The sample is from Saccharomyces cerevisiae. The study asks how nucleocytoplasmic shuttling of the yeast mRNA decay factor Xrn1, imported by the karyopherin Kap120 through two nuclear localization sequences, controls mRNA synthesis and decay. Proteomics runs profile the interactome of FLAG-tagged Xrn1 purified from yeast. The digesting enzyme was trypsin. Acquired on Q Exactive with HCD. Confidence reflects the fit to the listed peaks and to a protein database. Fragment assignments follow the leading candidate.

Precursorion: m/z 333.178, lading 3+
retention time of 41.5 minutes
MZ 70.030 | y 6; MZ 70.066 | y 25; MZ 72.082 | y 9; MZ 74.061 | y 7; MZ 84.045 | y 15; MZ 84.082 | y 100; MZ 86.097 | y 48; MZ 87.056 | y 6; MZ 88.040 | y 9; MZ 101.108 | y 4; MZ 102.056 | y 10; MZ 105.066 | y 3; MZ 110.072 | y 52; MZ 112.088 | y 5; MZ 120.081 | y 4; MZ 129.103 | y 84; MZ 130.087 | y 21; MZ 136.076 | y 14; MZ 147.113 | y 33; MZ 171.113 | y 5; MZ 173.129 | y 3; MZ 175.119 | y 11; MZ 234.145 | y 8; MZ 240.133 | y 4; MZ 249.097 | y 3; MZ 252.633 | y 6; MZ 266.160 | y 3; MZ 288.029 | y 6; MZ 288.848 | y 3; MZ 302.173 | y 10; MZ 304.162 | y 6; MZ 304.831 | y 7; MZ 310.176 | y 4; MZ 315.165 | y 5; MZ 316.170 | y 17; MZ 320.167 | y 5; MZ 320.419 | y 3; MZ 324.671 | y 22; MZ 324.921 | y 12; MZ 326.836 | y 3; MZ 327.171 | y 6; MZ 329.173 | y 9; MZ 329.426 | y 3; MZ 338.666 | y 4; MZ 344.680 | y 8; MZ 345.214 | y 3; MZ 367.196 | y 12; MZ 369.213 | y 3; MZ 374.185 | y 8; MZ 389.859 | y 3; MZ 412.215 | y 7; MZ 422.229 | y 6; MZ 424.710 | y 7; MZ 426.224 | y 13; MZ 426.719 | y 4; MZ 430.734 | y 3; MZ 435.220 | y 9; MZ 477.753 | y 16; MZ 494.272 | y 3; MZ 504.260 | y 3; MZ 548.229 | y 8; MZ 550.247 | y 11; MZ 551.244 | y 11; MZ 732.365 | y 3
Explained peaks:
147.113 → y1 +K
74.061 → y1^2
310.176 → y2 +Y
367.196 → y3 +G
504.260 → y4 +H
252.633 → y4^2
732.365 → y6 +VE
430.734 → y7^2 +K
266.160 → b2 +HK
494.272 → b4 +VE
316.170 → b5^2 +H
344.680 → b6^2 +G
129.103 → y1-18
130.087 → y1-17
422.229 → y7-17^2
327.171 → parent-18^3
72.082 → Imm-V
84.045 → Imm-E-18
84.082 → Imm-K-17
101.108 → Imm-K
102.056 → Imm-E
110.072 → Imm-H
136.076 → Imm-Y
Peptide candidates:
  HKVEHGYK | 99%
Modifications: none
Monoisotopic mass: 996.5141 Da
Source protein: Eukaryotic translation initiation factor 3 subunit B (PRT1, P06103)
Location: 631-638
Species: Saccharomyces cerevisiae
Measured neutral mass: 996.512 Da
Order taken from the database: V3-E4